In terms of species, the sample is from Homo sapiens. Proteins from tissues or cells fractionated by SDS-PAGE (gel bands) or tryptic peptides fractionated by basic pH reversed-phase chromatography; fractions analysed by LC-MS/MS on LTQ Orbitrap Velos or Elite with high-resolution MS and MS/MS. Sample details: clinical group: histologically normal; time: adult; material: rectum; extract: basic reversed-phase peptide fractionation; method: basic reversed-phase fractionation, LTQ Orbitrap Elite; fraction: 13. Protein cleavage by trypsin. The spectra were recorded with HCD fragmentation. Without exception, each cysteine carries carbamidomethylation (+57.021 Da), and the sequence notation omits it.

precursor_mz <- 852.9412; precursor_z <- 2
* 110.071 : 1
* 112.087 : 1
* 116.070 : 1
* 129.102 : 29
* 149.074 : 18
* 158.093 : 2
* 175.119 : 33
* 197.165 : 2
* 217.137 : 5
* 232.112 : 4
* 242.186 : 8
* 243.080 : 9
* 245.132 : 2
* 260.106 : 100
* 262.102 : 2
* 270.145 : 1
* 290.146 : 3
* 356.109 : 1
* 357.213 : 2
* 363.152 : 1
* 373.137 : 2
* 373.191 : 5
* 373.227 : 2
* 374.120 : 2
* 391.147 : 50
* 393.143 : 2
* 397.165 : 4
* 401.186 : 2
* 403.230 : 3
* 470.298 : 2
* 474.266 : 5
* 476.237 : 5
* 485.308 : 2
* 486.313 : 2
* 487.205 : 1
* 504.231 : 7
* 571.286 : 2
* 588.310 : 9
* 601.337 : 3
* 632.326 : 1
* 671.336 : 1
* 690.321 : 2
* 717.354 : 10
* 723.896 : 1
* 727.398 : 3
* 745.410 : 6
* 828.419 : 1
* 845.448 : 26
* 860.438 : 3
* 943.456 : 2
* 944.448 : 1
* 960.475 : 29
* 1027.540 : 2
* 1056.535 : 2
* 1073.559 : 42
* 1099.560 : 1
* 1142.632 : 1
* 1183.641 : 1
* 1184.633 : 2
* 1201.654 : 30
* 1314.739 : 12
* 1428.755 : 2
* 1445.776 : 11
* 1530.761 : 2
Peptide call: MQMLKLDKENALDR
Match probability: 50%
Runners-up: MQMLKLDKENAIDR 50%
Mass alone cannot separate the I and L versions.
Neutral mass: 1703.868 Da
Peak identities (top candidate): 175.119 y1; 290.146 y2; 403.230 y3; 474.266 y4; 588.310 y5; 717.354 y6; 845.448 y7; 960.475 y8; 1073.559 y9; 1201.654 y10; 601.337 y10++; 1314.739 y11; 1445.776 y12; 260.106 b2; 391.147 b3; 504.231 b4; 632.326 b5; 745.410 b6; 860.438 b7; 1530.761 b13; 158.093 y1-NH3; 571.286 y5-NH3; 828.419 y7-NH3; 943.456 y8-NH3; 1056.535 y9-NH3; 1183.641 y10-H2O; 1184.633 y10-NH3; 1428.755 y12-NH3; 243.080 b2-NH3; 373.137 b3-H2O; 374.120 b3-NH3; 487.205 b4-NH3; 727.398 b6-H2O; 1099.560 b9-H2O; 232.112 a2; 363.152 a3; 476.237 a4; 217.137 ML-CO internal; 242.186 LK internal; 245.132 ML internal; 357.213 KLD internal; 373.191 QML internal; 373.227 MLK internal; 470.298 LKLD internal; 485.308 KLDK internal; 486.313 MLKL internal; 112.087 Imm-R-NH3